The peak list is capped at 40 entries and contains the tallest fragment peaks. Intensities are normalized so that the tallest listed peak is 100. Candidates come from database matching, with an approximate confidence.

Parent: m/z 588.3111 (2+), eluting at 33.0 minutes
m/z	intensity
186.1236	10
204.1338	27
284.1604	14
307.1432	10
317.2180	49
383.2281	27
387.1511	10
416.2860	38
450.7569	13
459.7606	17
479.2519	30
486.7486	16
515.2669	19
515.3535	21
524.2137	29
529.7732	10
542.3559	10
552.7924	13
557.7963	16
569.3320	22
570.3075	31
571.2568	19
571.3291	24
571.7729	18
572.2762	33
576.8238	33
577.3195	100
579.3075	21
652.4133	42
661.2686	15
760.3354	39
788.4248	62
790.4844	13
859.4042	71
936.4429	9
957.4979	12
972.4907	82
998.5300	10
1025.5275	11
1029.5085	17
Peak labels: 186.1236 [y2-H2O], 204.1338 [y2], 317.2180 [y3], 387.1511 [b4], 416.2860 [y4], 450.7569 [y8-H2O++], 459.7606 [y8++], 486.7486 [b9++], 515.3535 [y5], 524.2137 [b5], 552.7924 [y10++], 579.3075 [p-H2O++], 652.4133 [y6], 661.2686 [b6], 760.3354 [b7], 859.4042 [b8], 972.4907 [b9], 1029.5085 [b10]
Candidate sequences:
* AGEEHHVVIGK	firm, 99%
Molecular formula: C51H82N16O16
Monoisotopic mass: 1174.6095 Da
Explained intensity: 50%
Bond coverage: 9 of 10
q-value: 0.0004

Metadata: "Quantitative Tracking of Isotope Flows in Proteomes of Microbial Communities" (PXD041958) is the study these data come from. Experimental condition: organism: acid mine drainage microbial community; material: biofilm; time: time point 0; setting: laboratory bioreactor, 40 °C, aerobic. The protease here was trypsin. MS instrument: LTQ Orbitrap Velos | fragmentation: CID.